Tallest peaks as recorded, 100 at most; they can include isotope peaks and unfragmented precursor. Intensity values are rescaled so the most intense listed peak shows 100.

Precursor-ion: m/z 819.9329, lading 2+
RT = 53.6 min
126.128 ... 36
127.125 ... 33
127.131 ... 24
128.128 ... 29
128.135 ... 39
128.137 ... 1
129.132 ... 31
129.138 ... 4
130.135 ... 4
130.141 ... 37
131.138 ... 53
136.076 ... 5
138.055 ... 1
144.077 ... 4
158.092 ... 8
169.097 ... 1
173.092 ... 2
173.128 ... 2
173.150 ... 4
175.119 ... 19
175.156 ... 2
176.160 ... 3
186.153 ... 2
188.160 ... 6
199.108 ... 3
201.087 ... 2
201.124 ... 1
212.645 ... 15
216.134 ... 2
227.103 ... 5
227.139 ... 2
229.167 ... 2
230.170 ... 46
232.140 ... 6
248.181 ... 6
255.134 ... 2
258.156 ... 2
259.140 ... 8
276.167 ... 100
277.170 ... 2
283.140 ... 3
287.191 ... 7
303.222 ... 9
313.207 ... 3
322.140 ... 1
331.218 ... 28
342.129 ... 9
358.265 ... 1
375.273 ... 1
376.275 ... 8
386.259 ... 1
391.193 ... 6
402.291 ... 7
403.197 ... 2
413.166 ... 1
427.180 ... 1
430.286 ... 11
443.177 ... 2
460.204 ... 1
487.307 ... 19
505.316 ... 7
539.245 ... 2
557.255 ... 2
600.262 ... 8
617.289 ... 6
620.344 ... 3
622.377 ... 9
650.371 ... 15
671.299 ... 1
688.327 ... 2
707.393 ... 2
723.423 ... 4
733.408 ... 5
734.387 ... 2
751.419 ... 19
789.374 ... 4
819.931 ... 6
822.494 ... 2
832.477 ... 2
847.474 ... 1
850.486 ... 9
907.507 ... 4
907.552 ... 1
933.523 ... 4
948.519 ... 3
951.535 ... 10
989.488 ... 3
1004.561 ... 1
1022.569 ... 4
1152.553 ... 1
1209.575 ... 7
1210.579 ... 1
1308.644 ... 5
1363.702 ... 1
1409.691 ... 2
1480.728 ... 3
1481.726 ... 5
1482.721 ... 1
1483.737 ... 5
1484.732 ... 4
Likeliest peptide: [+229.1629]-TVGYTVTAPEDTR
Estimated probability: 0.99
Chemical formula: C68[13C]4H116N17[15N]O25; Mass error: +3.0 ppm; Matched intensity: 84%; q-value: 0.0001; Source protein: Phosphomannomutase 2 (Pmm2, Q9Z2M7); Stretches of unproven order: P9-E10
Ions assigned: y1 175.119, y2 276.167, y3 391.193, y5 617.289, y6 688.327, y7 789.374, y9 989.488, y10 1152.553, y11 1209.575, y12 1308.644, b1 331.218, b2 430.286, b3 487.307, b4 650.371, b5 751.419, b6 850.486, b7 951.535, b8 1022.569, b11 1363.702, y1-NH3 158.092, y2-H2O 258.156, y2-NH3 259.140, y5-NH3 600.262, y6-NH3 671.299, b5-H2O 733.408, b6-H2O 832.477, b7-H2O 933.523, b8-H2O 1004.561, a1 303.222, a2 402.291, a4 622.377, a5 723.423, a6 822.494, p++ 819.931, internal AP 169.097, internal TA 173.092, internal TV-CO 173.128, internal PE-CO 199.108, internal TV 201.124, internal PE 227.103, internal GYT 322.140, internal PED 342.129, internal APED 413.166, internal PEDT 443.177, imm(Y) 136.076, cleaved tag 230.170, reporter 126.128, reporter 127.125, reporter 127.131, reporter 128.128, reporter 128.135, reporter 128.137, reporter 129.132, reporter 129.138, reporter 130.135, reporter 130.141, reporter 131.138, y2 isotope 277.170, y11 isotope 1210.579

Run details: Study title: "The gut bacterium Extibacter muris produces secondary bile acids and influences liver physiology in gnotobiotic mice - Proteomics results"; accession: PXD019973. Source organism: Mus musculus. Conditions of this sample: material: liver. enzyme=trypsin. Acquired on Q Exactive HF.